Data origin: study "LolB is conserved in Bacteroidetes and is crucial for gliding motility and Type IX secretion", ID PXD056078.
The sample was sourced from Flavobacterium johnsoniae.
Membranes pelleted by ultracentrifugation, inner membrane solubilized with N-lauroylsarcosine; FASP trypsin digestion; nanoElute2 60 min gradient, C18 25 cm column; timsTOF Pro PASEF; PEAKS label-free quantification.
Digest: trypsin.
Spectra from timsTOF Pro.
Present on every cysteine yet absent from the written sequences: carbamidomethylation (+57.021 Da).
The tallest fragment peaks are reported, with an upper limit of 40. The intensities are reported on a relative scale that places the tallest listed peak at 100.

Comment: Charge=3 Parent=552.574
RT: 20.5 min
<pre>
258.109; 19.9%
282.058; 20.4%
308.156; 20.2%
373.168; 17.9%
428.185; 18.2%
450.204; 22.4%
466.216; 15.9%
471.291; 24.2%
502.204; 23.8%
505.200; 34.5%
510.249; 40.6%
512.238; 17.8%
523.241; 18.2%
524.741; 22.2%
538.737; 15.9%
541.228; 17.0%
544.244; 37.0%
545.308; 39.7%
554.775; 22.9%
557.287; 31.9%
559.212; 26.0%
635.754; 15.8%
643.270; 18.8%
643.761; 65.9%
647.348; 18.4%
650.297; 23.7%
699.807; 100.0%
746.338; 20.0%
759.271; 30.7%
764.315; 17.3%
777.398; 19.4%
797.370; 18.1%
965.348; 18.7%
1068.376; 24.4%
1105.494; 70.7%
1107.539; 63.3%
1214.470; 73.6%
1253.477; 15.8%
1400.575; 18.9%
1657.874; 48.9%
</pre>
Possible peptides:
1. EQIADYCHEYEAK (90%)
Modifications: only the fixed ones | Theoretical neutral mass: 1654.6933 Da | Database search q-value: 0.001 | Order not shown by the fragments: E1-Q2, D5-E9, Y10-K13
Peak identities: y_4 (510.249) | y_9 (1214.470) | y_10^2 (643.270) | y_11^2 (699.807) | b_2 (258.109) | y_8-H2O^2 (541.228) | internal HEYE (559.212)